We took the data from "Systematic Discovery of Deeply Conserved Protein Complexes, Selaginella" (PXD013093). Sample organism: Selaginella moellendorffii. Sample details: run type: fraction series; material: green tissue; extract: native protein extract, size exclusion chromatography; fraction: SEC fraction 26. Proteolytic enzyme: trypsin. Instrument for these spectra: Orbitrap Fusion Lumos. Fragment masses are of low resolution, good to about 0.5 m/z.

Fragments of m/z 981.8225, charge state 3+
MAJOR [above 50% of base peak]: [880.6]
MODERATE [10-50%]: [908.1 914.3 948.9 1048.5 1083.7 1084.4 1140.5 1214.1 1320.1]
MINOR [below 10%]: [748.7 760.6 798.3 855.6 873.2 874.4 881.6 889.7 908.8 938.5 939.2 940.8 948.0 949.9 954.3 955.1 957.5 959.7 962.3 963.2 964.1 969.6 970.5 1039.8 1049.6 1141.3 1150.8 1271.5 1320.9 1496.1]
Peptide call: GFTPDFIAQAWDVPEETVNTLLHSQK (strong, 90%)
Mods: none; Elemental formula: C134H199N33O42; Calculated mass: 2942.4450 Da; Backbone bonds with an ion: 8 of 25; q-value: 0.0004; Neutral mass: 2942.446 Da; Order not fixed by the main ion series: G1-F2, D5-I7, A8-A10, P14-K26
Marked peaks:
mz,ion
748.7,y13++
798.3,y14++
855.6,y15++
880.6,y23+++
914.3,y24+++
948.9,y16++
1039.8,y9 or y18-NH3++
1048.5,b10 or y18++
1083.7,y19++
1140.5,y20++ or y10
1271.5,y22++
1320.1,y23++